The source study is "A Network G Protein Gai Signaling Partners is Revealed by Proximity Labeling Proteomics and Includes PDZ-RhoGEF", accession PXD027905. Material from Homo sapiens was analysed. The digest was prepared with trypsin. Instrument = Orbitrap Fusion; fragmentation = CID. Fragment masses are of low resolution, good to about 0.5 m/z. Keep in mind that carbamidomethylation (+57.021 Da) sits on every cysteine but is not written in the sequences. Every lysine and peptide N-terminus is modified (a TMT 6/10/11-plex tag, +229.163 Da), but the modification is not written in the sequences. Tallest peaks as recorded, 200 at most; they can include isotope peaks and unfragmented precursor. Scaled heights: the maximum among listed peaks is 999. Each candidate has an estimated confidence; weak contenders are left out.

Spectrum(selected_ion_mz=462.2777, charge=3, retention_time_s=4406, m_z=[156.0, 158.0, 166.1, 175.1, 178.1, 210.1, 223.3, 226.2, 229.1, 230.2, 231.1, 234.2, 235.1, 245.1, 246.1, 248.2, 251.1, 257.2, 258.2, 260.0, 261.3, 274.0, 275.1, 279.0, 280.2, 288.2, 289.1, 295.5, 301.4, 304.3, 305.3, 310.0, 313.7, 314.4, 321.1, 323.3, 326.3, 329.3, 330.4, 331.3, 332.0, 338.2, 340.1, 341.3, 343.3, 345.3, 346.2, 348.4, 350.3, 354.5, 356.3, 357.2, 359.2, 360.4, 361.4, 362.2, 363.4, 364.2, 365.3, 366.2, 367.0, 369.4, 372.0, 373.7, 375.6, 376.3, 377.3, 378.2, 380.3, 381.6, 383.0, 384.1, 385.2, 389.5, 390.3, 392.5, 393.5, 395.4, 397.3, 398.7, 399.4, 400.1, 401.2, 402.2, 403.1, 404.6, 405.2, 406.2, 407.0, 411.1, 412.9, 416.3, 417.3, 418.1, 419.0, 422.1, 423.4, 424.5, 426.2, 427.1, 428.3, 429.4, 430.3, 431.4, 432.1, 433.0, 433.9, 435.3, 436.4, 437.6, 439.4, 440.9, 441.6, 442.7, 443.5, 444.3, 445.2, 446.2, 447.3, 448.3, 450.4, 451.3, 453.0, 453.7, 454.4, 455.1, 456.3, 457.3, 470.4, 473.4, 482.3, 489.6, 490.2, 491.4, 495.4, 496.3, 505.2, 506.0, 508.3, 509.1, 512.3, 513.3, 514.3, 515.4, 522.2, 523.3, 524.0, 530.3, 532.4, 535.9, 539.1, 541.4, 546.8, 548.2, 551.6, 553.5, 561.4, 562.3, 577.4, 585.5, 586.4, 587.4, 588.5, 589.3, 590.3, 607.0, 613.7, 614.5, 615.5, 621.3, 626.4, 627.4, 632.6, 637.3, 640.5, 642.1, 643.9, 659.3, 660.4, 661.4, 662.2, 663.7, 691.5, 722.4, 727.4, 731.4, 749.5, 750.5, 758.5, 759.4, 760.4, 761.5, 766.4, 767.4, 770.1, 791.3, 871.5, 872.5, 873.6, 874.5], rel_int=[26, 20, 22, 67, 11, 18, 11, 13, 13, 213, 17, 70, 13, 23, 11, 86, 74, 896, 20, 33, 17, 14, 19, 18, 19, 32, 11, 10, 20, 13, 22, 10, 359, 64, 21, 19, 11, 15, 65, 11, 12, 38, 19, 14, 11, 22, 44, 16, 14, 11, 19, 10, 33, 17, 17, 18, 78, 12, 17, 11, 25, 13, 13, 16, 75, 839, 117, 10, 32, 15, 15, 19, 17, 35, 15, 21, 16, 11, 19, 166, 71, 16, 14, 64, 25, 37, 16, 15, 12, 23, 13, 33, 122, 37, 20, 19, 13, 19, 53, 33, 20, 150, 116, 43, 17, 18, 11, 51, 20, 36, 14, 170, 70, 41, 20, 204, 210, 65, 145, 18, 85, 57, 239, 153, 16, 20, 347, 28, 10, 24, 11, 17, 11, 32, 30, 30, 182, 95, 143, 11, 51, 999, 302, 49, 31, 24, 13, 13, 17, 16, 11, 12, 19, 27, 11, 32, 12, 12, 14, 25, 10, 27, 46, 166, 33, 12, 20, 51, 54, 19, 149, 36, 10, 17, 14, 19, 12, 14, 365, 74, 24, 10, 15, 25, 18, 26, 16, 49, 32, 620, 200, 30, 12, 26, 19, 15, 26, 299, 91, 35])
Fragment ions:
ion	m/z
y2++	257.2
y3++	313.7
b1	359.2
y1	376.3
y1 iso1	377.3
y5++	398.7
p-H2O+++	456.3
y2	513.3
y2 iso1	514.3
b3	589.3
b3 iso1	590.3
y3	626.4
y3 iso1	627.4
b4	660.4
b4 iso1	661.4
b5	759.4
b5 iso1	760.4
b6	872.5
b6 iso1	873.6
Shortlist: {"ETEAVIHK": "near certain, 99%"}
Mods: only the fixed ones
Calculated mass: 1383.8128 Da
Precursor mass error: -1.1 ppm
Share of listed intensity explained: 49%
Bond coverage: 6 of 7
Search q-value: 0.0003
Protein's organism: Homo sapiens
Neutral mass: 1383.811 Da